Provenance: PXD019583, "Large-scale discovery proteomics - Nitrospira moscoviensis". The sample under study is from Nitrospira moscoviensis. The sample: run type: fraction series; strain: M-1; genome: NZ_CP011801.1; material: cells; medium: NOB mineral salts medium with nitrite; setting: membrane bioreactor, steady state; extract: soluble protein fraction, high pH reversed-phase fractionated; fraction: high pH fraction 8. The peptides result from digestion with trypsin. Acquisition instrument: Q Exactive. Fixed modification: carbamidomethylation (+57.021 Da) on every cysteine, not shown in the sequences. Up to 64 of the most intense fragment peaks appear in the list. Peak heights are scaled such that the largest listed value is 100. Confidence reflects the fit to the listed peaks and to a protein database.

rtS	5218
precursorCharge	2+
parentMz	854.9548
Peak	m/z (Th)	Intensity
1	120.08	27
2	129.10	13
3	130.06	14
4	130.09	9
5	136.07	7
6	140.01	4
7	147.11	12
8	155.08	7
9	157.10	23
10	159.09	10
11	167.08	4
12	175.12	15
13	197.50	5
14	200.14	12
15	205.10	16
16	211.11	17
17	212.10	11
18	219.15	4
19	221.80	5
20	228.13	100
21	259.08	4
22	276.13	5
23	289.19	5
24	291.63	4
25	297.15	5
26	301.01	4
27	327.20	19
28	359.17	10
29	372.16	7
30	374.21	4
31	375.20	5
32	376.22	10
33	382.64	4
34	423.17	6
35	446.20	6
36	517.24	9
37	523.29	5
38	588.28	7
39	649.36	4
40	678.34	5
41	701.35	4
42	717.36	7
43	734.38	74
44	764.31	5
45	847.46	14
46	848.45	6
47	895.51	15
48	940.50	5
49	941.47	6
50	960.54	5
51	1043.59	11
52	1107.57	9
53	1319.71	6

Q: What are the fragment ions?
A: 147.11 y1 +K, 289.19 y3 +AA, 376.22 y4 +S, 523.29 y5 +F, 734.38 y7 +PN, 847.46 y8 +L, 960.54 y9 +L, 1107.57 y10 +M[+15.9949], 228.13 b2 +VQ, 327.20 b3 +V, 129.10 y1-H2O, 130.09 y1-NH3, 1043.59 y10-CH4SO, 211.11 b2-NH3, 200.14 a2, 212.10 internal PN, 276.13 internal FQ, 359.17 internal PNF, 374.21 internal M[+15.9949]LL, 375.20 internal QVF, 423.17 internal FQM[+15.9949], 446.20 internal PNFS, 588.28 internal PNFSAA, 120.08 imm F

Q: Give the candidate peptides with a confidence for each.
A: VQVFQM[+15.9949]LLPNFSAAK, 99%

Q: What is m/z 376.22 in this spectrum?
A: The peak at m/z 376.22 is assigned to y4, which represents the last 4 residues (SAAK), charge 1+.